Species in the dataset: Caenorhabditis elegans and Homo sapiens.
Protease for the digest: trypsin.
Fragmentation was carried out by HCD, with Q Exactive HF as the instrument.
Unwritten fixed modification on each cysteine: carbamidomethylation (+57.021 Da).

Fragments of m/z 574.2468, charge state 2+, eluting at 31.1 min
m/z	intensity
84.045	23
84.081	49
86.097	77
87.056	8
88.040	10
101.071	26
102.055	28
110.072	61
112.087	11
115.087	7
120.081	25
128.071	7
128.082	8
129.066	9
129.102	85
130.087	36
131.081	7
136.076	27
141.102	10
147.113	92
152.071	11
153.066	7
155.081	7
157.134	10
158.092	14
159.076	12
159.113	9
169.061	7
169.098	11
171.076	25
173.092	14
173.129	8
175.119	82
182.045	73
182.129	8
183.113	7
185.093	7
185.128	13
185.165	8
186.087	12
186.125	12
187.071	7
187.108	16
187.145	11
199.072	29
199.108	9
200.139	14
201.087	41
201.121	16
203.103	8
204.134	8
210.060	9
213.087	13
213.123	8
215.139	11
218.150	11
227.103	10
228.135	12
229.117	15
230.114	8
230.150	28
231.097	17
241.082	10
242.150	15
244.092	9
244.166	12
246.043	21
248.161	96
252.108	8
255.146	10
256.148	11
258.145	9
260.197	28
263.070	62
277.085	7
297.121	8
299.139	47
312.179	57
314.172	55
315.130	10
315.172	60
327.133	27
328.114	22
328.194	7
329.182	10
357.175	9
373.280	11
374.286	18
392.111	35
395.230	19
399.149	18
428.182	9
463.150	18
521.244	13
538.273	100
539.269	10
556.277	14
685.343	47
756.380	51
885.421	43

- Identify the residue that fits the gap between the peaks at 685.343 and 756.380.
  The difference is 71.037, which corresponds to alanine (A), residue mass 71.037.

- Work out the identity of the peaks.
  y1 +R 175.12
y2 +H 312.18
y4 +PE 538.27
y5 +F 685.34
y6 +A 756.38
y7 +E 885.42
b2 +DM[Oxidation] 263.07
b3 +E 392.11
b4 +A 463.15
y1-17 158.09
y4-17 521.24
b2-64 199.07
b3-64 328.11
b4-64 399.15
a1 88.04
E-18 immonium 84.05
E immonium 102.06
H immonium 110.07
R-17 immonium 112.09
F immonium 120.08

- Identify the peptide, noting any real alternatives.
  DM[Oxidation]EAFPEHR
Estimated confidence: 99%

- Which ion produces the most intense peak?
  m/z 538.273 is labelled y4, which refers to the last 4 residues (PEHR), charge 1+.

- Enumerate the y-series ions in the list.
  y1, y2, y4, y5, y6 and y7.

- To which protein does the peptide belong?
  Importin N-terminal domain-containing protein (xpo-1, Q23089, Caenorhabditis elegans), residues 847 to 855.